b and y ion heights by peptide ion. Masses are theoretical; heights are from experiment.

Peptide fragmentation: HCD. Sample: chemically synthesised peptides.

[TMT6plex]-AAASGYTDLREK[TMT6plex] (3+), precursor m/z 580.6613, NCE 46
	253.163,290 "y2²⁺"
	301.207,559 "b1"
	331.213,80 "y3²⁺"
	372.244,579 "b2"
	376.276,440 "y1"
	387.755,999 "y4²⁺"
	443.282,460 "b3"
	495.793,20 "y6²⁺"
	505.318,529 "y2"
	530.314,340 "b4"
	587.335,739 "b5"
	649.351,20 "y9²⁺"
	684.870,20 "y10²⁺"
	720.388,30 "y11²⁺"
	750.398,150 "b6"
	774.503,170 "y4"
	851.446,60 "b7"
	889.530,20 "y5"
	966.473,250 "b8"
	990.578,30 "y6"
	1297.695,60 "y9"

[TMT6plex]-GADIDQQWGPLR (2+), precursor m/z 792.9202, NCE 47
	175.119,609 "y1"
	287.192,330 "b1"
	288.203,30 "y2"
	358.229,160 "b2"
	385.256,90 "y3"
	442.277,150 "y4"
	473.256,999 "b3"
	586.340,150 "b4"
	628.357,70 "y5"
	701.367,430 "b5"
	756.415,30 "y6"
	829.425,110 "b6"
	884.474,170 "y7"
	957.484,50 "b7"
	999.501,20 "y8"
	1112.585,50 "y9"

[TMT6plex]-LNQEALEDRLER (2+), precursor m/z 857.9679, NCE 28
	175.119,905 "y1"
	304.162,82 "y2"
	343.254,294 "b1"
	417.246,282 "y3"
	457.297,212 "b2"
	573.347,999 "y4"
	585.356,82 "b3"
	649.849,71 "b9²⁺"
	688.374,235 "y5"
	706.391,71 "b10²⁺"
	714.398,435 "b4"
	770.912,835 "b11²⁺"
	785.435,188 "b5"
	817.416,59 "y6"
	898.520,129 "b6"
	1001.537,188 "y8"
	1027.562,282 "b7"
	1142.589,635 "b8"
	1540.817,153 "b11"

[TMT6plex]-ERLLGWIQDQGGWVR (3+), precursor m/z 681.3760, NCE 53
	175.119,999 "y1"
	258.161,726 "b2²⁺"
	274.187,136 "y2"
	314.703,45 "b3²⁺"
	359.213,500 "b1"
	399.755,136 "b5²⁺"
	492.795,91 "b6²⁺"
	515.314,227 "b2"
	517.288,45 "y4"
	574.310,136 "y5"
	613.366,91 "b8²⁺"
	628.398,45 "b3"
	702.368,227 "y6"
	741.482,45 "b4"
	798.503,227 "b5"
	984.583,91 "b6"

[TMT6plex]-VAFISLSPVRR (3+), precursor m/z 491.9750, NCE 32
	166.114,20 "y2²⁺"
	175.119,589 "y1"
	264.174,410 "y4²⁺"
	307.690,330 "y5²⁺"
	329.239,140 "b1"
	331.220,50 "y2"
	364.232,160 "y6²⁺"
	400.276,300 "b2"
	407.748,180 "y7²⁺"
	430.288,40 "y3"
	464.290,80 "y8²⁺"
	527.341,629 "y4"
	537.825,50 "y9²⁺"
	547.344,999 "b3"
	573.343,330 "y10²⁺"
	614.373,390 "y5"
	650.403,410 "b10²⁺"
	660.428,889 "b4"
	727.457,80 "y6"
	747.460,779 "b5"
	814.489,140 "y7"
	860.544,130 "b6"
	947.576,130 "b7"

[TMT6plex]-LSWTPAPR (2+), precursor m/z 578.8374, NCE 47
	175.119,666 "y1"
	272.172,512 "y2"
	343.209,77 "y3"
	343.254,717 "b1"
	430.286,999 "b2"
	440.262,589 "y4"
	541.309,102 "y5"
	616.366,589 "b3"
	717.413,666 "b4"
	727.389,102 "y6"
	814.421,179 "y7"
	885.503,51 "b6"

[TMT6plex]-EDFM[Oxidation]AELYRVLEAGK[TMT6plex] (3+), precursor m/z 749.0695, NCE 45
	359.213,320 "b1"
	376.276,160 "y1"
	433.297,330 "y2"
	474.240,999 "b2"
	501.319,30 "y7²⁺"
	504.334,490 "y3"
	582.851,40 "y8²⁺"
	621.308,320 "b3"
	633.377,340 "y4"
	639.393,120 "y9²⁺"
	703.914,30 "y10²⁺"
	739.432,110 "y11²⁺"
	746.461,330 "y5"
	768.344,60 "b4"
	845.529,210 "y6"
	968.423,80 "b6"
	1081.507,20 "b7"
	1406.820,30 "y10"
	1477.858,10 "y11"
	1869.925,50 "b14"

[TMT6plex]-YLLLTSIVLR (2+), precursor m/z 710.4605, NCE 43
	175.119,999 "y1"
	288.203,150 "y2"
	393.234,779 "b1"
	506.318,789 "b2"
	619.402,609 "b3"
	688.435,200 "y6"
	732.486,380 "b4"
	801.519,220 "y7"
	833.533,270 "b5"
	914.603,170 "y8"
	920.565,300 "b6"
	1027.687,260 "y9"

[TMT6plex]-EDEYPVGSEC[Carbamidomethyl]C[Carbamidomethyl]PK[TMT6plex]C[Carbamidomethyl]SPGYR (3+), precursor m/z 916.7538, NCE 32
	175.119,400 "y1"
	359.213,200 "b1"
	474.240,799 "b2"
	492.257,200 "y4"
	597.319,400 "y8²⁺"
	603.282,599 "b3"
	757.349,400 "y10²⁺"
	766.346,999 "b4"
	962.467,200 "b6"
	991.958,599 "y15²⁺"
	1073.490,200 "y16²⁺"
	1138.011,200 "y17²⁺"

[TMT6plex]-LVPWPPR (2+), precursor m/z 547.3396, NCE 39
	175.119,200 "y1"
	272.172,70 "y2"
	326.682,10 "y5²⁺"
	343.254,739 "b1"
	369.224,310 "y3"
	442.323,999 "b2"
	539.375,100 "b3"
	555.304,40 "y4"
	652.357,629 "y5"
	725.455,529 "b4"
	751.425,230 "y6"
	822.508,10 "b5"

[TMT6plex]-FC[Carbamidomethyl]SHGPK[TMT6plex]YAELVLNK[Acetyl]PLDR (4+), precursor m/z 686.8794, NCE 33
	175.119,140 "y1"
	250.645,70 "y4²⁺"
	290.146,30 "y2"
	335.698,40 "y5²⁺"
	381.184,100 "b4²⁺"
	392.719,30 "y6²⁺"
	403.230,30 "y3"
	409.694,90 "b5²⁺"
	424.902,40 "b7³⁺"
	449.261,50 "y7²⁺"
	479.257,120 "b8³⁺"
	500.283,559 "y4"
	502.936,180 "b9³⁺"
	545.950,739 "b10³⁺"
	583.645,999 "b11³⁺"
	616.667,509 "b12³⁺"
	624.301,60 "b3"
	636.850,20 "b7²⁺"
	654.362,100 "b13³⁺"
	655.377,40 "y11²⁺"
	670.388,170 "y5"
	692.376,40 "b14³⁺"
	718.381,20 "b8²⁺"
	749.078,70 "b15³⁺"
	753.900,30 "b9²⁺"
	761.360,60 "b4"
	784.431,360 "y6"
	818.421,180 "b10²⁺"
	874.963,200 "b11²⁺"
	897.515,300 "y7"
	924.498,150 "b12²⁺"
	964.064,30 "y14²⁺"
	981.040,40 "b13²⁺"
	992.575,40 "y15²⁺"
	996.584,80 "y8"
	1038.061,40 "b14²⁺"
	1109.668,20 "y9"
	1238.710,10 "y10"

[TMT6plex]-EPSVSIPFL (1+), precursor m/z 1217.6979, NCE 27
	359.213,140 "b1"
	376.223,60 "y3"
	543.298,40 "b3"
	642.366,150 "b4"
	729.398,340 "b5"
	842.482,999 "b6"
	859.492,90 "y8"
	939.535,20 "b7"
	1086.603,60 "b8"

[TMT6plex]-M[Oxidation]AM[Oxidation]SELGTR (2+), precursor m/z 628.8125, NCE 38
	175.119,669 "y1"
	276.167,50 "y2"
	333.188,100 "y3"
	377.206,200 "b1"
	446.272,999 "y4"
	448.243,60 "b2"
	575.315,460 "y5"
	595.278,70 "b3"
	662.347,270 "y6"
	809.382,50 "y7"
	811.353,140 "b5"
	880.419,150 "y8"
	924.437,30 "b6"
	981.458,30 "b7"

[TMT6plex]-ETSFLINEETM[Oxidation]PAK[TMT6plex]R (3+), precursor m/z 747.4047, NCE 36
	175.119,350 "y1"
	266.692,20 "y2²⁺"
	302.211,20 "y3²⁺"
	350.737,270 "y4²⁺"
	359.213,350 "b1"
	424.255,10 "y5²⁺"
	460.260,150 "b2"
	474.779,90 "y6²⁺"
	539.300,50 "y7²⁺"
	547.292,270 "b3"
	603.821,20 "y8²⁺"
	694.361,779 "b4"
	700.467,310 "y4"
	717.385,50 "y10²⁺"
	773.927,20 "y11²⁺"
	807.445,999 "b5"
	847.502,30 "y5"
	890.977,20 "y13²⁺"
	920.529,490 "b6"
	941.501,20 "y14²⁺"
	948.550,40 "y6"
	1033.548,80 "b14²⁺"
	1034.572,250 "b7"
	1163.615,250 "b8"
	1206.635,120 "y8"
	1292.657,110 "b9"
	1320.678,40 "y9"
	1393.705,50 "b10"